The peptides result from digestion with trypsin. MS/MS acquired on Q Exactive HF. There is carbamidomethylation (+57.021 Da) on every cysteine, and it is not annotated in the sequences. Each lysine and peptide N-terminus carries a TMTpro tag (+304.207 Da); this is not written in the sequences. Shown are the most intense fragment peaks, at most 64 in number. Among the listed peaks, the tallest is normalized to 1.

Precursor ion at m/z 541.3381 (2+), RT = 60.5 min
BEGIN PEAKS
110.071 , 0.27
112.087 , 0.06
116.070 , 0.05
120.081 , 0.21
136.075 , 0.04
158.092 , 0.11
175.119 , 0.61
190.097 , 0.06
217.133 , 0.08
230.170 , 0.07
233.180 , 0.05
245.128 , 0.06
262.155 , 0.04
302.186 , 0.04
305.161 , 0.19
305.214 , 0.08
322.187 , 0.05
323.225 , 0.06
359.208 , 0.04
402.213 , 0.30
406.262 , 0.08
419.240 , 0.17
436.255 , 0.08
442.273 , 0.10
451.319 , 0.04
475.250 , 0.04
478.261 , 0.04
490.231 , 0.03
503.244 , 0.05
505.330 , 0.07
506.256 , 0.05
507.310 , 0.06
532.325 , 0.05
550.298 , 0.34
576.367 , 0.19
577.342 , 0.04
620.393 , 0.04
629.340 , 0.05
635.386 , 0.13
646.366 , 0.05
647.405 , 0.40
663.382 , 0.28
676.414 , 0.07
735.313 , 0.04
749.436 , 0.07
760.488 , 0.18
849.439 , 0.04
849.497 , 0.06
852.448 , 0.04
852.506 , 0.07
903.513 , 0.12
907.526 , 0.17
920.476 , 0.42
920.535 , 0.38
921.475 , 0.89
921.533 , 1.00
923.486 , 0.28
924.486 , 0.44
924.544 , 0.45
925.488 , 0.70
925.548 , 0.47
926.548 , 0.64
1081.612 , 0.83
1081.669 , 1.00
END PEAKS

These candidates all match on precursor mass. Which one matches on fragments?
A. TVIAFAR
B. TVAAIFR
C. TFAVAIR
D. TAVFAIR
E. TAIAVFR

It is B, TVAAIFR. Ion matches (b and y): 5 for A, 9 for B, 3 for C, 4 for D and 5 for E.

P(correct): 99%
Peak labels: prec = 1081.669, y1 = 175.119, b4 = 647.405, Imm-F = 120.081, y2-17 = 305.161, b3 = 576.367, b5 = 760.488, y1-17 = 158.092, intact tag = 305.214, b1 = 406.262, b2 = 505.330, y6 = 676.414, Imm-R-17 = 112.087, y2 = 322.187, y5 = 577.342